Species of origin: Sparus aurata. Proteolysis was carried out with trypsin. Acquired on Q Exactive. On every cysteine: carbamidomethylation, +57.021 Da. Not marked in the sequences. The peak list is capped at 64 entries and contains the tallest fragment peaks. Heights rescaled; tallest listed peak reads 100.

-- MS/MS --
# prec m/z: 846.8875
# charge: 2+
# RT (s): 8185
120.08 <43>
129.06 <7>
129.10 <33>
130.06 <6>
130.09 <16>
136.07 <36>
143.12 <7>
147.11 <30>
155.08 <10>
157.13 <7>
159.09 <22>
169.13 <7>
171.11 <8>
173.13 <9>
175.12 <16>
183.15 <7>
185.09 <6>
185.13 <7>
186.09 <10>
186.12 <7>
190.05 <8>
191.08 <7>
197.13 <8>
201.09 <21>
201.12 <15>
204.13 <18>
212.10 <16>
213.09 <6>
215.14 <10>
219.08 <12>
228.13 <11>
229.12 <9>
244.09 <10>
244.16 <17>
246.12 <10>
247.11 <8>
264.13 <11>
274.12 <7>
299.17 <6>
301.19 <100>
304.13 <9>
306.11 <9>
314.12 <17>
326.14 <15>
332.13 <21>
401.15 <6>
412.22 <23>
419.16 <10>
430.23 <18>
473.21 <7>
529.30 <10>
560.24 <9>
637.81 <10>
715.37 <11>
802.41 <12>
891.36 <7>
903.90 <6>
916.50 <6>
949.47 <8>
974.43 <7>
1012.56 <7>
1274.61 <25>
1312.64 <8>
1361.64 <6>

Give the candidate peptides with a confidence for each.
[Acetyl]-ASMSPNNFSWVEPGK (confidence 99%)

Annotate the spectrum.
  120.08 immonium F
  129.10 y1-H2O+
  130.09 y1-NH3+
  147.11 y1+
  155.08 internal PG
  159.09 immonium W
  185.09 internal SP
  186.12 y2-H2O+
  191.08 internal SM-CO
  201.09 b2+
  201.12 internal VE-CO
  204.13 y2+
  212.10 internal PN
  219.08 internal SM
  229.12 internal VE
  246.12 internal SW-CO
  274.12 internal SW
  301.19 y3+
  304.13 a3+
  306.11 internal SMS
  314.12 b3-H2O+
  326.14 internal PNN
  332.13 b3+
  401.15 b4-H2O+
  412.22 y4-H2O+
  419.16 b4+
  430.23 y4+
  473.21 internal PNNF
  529.30 y5+
  560.24 internal PNNFS
  637.81 y11++
  715.37 y6+
  802.41 y7+
  891.36 b8+
  949.47 y8+
  1274.61 y11+
  1361.64 y12+

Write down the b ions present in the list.
b2, b3, b4 and b8.